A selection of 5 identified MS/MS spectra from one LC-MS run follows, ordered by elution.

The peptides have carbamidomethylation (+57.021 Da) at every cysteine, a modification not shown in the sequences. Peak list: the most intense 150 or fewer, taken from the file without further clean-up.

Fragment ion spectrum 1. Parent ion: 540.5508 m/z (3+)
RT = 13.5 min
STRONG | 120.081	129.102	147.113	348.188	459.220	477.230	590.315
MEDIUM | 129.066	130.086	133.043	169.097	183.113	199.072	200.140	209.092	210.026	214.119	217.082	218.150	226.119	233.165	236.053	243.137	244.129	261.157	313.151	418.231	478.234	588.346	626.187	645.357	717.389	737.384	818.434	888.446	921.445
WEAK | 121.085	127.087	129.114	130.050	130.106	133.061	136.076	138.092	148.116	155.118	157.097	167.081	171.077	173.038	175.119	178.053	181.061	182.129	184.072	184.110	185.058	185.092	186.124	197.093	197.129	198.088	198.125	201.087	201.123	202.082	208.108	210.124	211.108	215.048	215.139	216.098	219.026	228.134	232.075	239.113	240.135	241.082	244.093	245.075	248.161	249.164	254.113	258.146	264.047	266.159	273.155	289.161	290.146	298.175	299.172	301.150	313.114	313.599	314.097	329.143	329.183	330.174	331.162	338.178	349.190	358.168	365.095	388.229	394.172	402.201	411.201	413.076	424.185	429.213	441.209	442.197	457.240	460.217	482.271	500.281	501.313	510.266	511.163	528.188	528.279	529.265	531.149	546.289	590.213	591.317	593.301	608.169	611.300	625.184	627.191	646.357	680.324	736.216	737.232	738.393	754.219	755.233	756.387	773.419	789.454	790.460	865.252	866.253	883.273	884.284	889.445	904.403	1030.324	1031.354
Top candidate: VNKDDEEFIESNK, carrying an iron(III) ion in place of three protons (+52.911 Da) at an undetermined site (prob. 90%)
Identified fragments: 120.08: immonium F; 121.09: immonium F M+1; 129.10: y(1)-H2O; 130.09: y(1)-NH3; 147.11: y(1); 148.12: y(1) M+1; 186.12: a(2); 197.09: b(2)-NH3; 214.12: b(2); 244.13: y(2)-NH3; 261.16: y(2); 330.17: y(3)-H2O; 331.16: y(3)-NH3; 348.19: y(3); 349.19: y(3) M+1; 457.24: b(4); 459.22: y(4)-H2O; 477.23: y(4); 478.23: y(4) M+1; 590.32: y(5); 591.32: y(5) M+1; 625.18: b(5); 736.22: b(6)-H2O; 737.38: y(6); 738.39: y(6) M+1; 754.22: b(6); 865.25: b(7)-H2O; 866.25: b(7)-H2O M+1; 883.27: b(7); 884.28: b(7) M+1

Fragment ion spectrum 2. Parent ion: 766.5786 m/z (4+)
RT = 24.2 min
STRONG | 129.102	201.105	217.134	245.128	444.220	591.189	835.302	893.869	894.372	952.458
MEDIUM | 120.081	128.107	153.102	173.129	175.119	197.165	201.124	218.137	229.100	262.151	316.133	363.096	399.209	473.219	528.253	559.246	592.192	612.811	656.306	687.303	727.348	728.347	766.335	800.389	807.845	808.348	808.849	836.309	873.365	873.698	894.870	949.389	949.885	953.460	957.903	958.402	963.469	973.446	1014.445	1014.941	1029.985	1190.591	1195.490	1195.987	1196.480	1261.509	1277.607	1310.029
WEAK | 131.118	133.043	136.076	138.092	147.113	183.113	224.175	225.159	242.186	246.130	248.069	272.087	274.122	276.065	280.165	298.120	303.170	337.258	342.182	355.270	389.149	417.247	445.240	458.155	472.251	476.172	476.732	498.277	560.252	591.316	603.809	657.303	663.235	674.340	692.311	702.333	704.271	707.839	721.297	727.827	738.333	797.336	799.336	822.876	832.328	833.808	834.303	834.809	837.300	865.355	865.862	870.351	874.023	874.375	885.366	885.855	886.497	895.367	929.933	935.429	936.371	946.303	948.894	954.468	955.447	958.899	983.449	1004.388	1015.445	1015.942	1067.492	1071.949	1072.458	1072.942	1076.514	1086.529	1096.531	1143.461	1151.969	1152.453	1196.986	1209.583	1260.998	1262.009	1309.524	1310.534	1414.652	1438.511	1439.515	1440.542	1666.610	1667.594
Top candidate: VTPFPMSCDLQGDCACRDPQAQEHSR with an M+1 precursor (prob. 99%)
Modifications: only the fixed ones
Backbone bonds with an ion: 21 of 25
Order not fixed by the main ion series: V1-T2, P3-F4, C16-R17, P19-Q20
Identified fragments: 120.08: immonium F; 133.04: immonium C(cam); 173.13: a(2); 175.12: y(1); 183.11: b(2)-H2O; 201.12: b(2); 245.13: y(2)-NH3; 246.13: y(2)-NH3 M+1; 262.15: y(2); 280.17: b(3)-H2O; 298.12: int PMS-H2O; 316.13: int PMS; 342.18: int PFP; 363.10: int SCD; 389.15: int CDL; 399.21: y(3); 417.25: a(4); 445.24: b(4); 473.22: int PFPM; 476.73: y(8)++; 528.25: y(4); 560.25: int PFPMS; 591.19: int PMSCD; 592.19: int PMSCD M+1; 656.31: y(5); 692.31: y(11)++; 704.27: int PMSCDL; 727.35: y(6); 727.83: y(12)++; 728.35: y(6) M+1; 797.34: y(20)+++; 799.34: y(13)-NH3++; 807.85: y(13)++; 808.35: y(13)++ M+1; 808.85: y(13)++ M+2; 865.36: y(14)++; 865.86: y(14)++ M+1; 873.37: y(22)+++; 873.70: y(22)+++ M+1; 885.37: y(15)-NH3++; 893.87: y(15)++; 894.37: y(15)++ M+1; 894.87: y(15)++ M+2; 895.37: y(15)++ M+3; 935.43: y(8)-NH3; 949.39: y(16)-NH3++; 949.89: y(16)-NH3++ M+1; 952.46: y(8); 953.46: y(8) M+1; 954.47: y(8) M+2; 957.90: y(16)++; 958.40: y(16)++ M+1; 958.90: y(16)++ M+2; 1014.45: y(17)++; 1014.94: y(17)++ M+1; 1015.45: y(17)++ M+2; 1015.94: y(17)++ M+3; 1067.49: y(9); 1071.95: y(18)++; 1072.46: y(18)++ M+1; 1143.46: y(19)-NH3++; 1151.97: y(19)++; 1195.49: y(20)++; 1195.99: y(20)++ M+1; 1196.48: y(20)++ M+2; 1196.99: y(20)++ M+3; 1261.00: y(21)++; 1261.51: y(21)++ M+1; 1262.01: y(21)++ M+2; 1309.52: y(22)++; 1310.03: y(22)++ M+1; 1310.53: y(22)++ M+2

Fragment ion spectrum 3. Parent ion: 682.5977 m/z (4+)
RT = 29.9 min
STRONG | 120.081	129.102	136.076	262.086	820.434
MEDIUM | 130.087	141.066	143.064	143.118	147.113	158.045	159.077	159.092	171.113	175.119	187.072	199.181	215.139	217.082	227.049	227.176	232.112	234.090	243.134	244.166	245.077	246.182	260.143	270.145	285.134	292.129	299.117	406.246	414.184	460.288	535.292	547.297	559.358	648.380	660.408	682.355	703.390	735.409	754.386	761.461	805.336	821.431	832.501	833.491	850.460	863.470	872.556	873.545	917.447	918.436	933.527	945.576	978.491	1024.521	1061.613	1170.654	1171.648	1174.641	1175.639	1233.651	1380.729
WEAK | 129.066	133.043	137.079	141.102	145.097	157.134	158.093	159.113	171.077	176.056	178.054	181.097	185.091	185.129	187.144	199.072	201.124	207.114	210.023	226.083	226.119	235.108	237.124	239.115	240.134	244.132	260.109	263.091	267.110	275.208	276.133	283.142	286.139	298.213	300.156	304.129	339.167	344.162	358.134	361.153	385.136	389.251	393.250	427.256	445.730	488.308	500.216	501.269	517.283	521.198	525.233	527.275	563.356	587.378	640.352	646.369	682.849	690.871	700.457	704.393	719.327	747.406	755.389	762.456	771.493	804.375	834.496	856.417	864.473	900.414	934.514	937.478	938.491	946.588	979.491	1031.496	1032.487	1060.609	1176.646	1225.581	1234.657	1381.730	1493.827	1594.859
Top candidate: IIFHENYNAGTYQNDIALIEMKK with an M+2 precursor (prob. 98%)
Modifications: none
Backbone bonds with an ion: 15 of 22
Order not fixed by the main ion series: F3-E5, A9-Q13
Identified fragments: 120.08: immonium F; 129.10: y(1)-H2O; 130.09: y(1)-NH3; 136.08: immonium Y; 137.08: immonium Y M+1; 147.11: y(1); 199.18: a(2); 227.18: b(2); 275.21: y(2); 298.21: int IAL; 300.16: int DIA; 358.13: int QND; 406.25: y(3); 427.26: int ALIE; 517.28: y(4)-H2O; 521.20: int ENYN; 535.29: y(4); 640.35: b(5); 648.38: y(5); 754.39: b(6); 755.39: b(6) M+1; 761.46: y(6); 832.50: y(7); 900.41: b(7)-NH3; 917.45: b(7); 945.58: y(8); 1031.50: b(8); 1060.61: y(9); 1061.61: y(9) M+1; 1174.64: y(10); 1175.64: y(10) M+1; 1176.65: y(10) M+2

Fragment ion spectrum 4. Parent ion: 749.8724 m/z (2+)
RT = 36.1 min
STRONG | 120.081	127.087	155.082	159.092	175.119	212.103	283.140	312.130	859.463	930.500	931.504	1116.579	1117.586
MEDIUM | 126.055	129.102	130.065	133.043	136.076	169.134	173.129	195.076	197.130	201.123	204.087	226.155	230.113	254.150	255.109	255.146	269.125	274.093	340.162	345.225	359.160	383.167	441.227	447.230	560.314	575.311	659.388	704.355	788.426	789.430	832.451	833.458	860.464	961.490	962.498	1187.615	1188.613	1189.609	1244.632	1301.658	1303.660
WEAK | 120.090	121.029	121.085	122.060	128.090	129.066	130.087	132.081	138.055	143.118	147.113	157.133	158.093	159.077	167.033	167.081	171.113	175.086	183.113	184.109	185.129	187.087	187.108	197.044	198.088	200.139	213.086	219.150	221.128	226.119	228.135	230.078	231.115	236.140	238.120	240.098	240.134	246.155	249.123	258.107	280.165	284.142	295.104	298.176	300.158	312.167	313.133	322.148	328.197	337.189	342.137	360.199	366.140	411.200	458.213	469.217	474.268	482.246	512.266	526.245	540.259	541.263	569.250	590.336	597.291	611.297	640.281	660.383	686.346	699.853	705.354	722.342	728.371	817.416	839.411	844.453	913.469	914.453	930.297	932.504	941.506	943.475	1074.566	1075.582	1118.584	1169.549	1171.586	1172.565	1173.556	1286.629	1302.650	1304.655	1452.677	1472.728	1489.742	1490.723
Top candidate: (carb)-GPGGAWAAEVISNAR (prob. 90%)
Modifications: carbamylation on the N-terminus
Backbone bonds with an ion: 14 of 14
Order not fixed by the main ion series: none
Identified fragments: 158.09: y(1)-NH3; 159.09: immonium W; 175.12: y(1); 198.09: b(2); 212.10: int PGG; 246.16: y(2); 255.11: b(3); 283.14: int PGGA; 284.14: int PGGA M+1; 300.16: int AEV; 312.13: b(4); 313.13: b(4) M+1; 360.20: y(3); 383.17: b(5); 447.23: y(4); 469.22: int PGGAW; 540.26: int PGGAWA; 541.26: int PGGAWA M+1; 560.31: y(5); 569.25: b(6); 640.28: b(7); 659.39: y(6); 699.85: y(14)++; 788.43: y(7); 789.43: y(7) M+1; 859.46: y(8); 860.46: y(8) M+1; 913.47: y(9)-NH3; 930.50: y(9); 931.50: y(9) M+1; 932.50: y(9) M+2; 1116.58: y(10); 1117.59: y(10) M+1; 1118.58: y(10) M+2; 1187.62: y(11); 1244.63: y(12); 1301.66: y(13); 1302.65: y(13) M+1

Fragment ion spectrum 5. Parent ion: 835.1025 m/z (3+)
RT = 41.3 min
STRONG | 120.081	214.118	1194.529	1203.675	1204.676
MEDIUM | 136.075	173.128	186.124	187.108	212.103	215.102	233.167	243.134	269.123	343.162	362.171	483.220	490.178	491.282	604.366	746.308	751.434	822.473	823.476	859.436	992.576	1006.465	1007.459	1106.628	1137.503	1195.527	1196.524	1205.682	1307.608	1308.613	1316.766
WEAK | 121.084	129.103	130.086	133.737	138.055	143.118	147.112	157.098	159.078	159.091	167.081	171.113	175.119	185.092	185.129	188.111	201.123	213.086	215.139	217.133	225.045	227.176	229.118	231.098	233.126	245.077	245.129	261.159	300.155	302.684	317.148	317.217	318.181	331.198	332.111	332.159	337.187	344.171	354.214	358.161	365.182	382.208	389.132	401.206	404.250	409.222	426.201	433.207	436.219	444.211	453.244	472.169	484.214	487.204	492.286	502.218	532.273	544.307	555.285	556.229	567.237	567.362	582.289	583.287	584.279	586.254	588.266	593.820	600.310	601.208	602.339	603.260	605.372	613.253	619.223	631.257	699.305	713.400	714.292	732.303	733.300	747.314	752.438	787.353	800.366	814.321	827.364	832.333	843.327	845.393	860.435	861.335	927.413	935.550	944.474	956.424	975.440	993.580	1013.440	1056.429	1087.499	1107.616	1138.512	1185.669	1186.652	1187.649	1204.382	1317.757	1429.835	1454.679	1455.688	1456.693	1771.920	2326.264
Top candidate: (carb)-GIETGSEDLEILPNGLAFISSGLK (prob. 85%)
Modifications: carbamylation on the N-terminus
Backbone bonds with an ion: 18 of 23
Order not fixed by the main ion series: G1-I2, G5-S6, E7-D8, L9-E10, G22-L23
Identified fragments: 120.08: immonium F; 121.08: immonium F M+1; 129.10: y(1)-H2O; 130.09: y(1)-NH3; 143.12: int GL-CO; 147.11: y(1); 159.08: int TG; 171.11: int GL; 173.13: int IS-CO; 185.13: int LA; 186.12: a(2); 201.12: int IS; 212.10: int PN; 213.09: int ET-H2O; 214.12: b(2); 215.14: int IE-CO; 227.18: int IL; 229.12: int DL; 231.10: int ET; 233.17: int FI-CO; 243.13: int IE; 245.08: int ED; 261.16: int FI; 269.12: int PNG; 302.68: y(6)++; 317.22: y(3); 332.11: int SED; 343.16: b(3); 358.16: int EDL; 382.21: int LPNG; 389.13: int GSED; 401.21: int IETG; 404.25: y(4); 426.20: b(4)-H2O; 444.21: b(4); 453.24: int PNGLA; 483.22: b(5)-H2O; 487.20: int EDLE; 491.28: y(5); 492.29: y(5) M+1; 588.27: b(6); 593.82: y(12)-NH3++; 600.31: int PNGLAF; 602.34: y(12)++; 604.37: y(6); 605.37: y(6) M+1; 699.31: b(7)-H2O; 751.43: y(7); 752.44: y(7) M+1; 814.32: b(8)-H2O; 822.47: y(8); 823.48: y(8) M+1; 832.33: b(8); 927.41: b(9)-H2O; 935.55: y(9); 992.58: y(10); 993.58: y(10) M+1; 1056.43: b(10)-H2O; 1106.63: y(11); 1185.67: y(12)-H2O; 1186.65: y(12)-NH3; 1187.65: y(12)-NH3 M+1; 1203.68: y(12); 1204.68: y(12) M+1; 1205.68: y(12) M+2; 1316.77: y(13); 1429.84: y(14)

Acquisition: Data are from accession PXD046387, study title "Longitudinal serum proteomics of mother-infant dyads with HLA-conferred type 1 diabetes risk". The sample was sourced from Homo sapiens. Serum proteomes were profiled longitudinally in mother-infant dyads with HLA-conferred type 1 diabetes susceptibility, where infants were weaned to extensively hydrolyzed or regular infant formula. Maternal samples were taken in pregnancy, at delivery and postpartum, and infant samples from cord blood onward, to study feeding effects, dyad correlations and perinatal and age-related changes. Experimental condition: material: serum; clinical group: HLA-conferred type 1 diabetes risk; time: time of delivery. Protein digestion was performed with trypsin. The mass spectrometer used was Q Exactive HF, with HCD as the fragmentation method.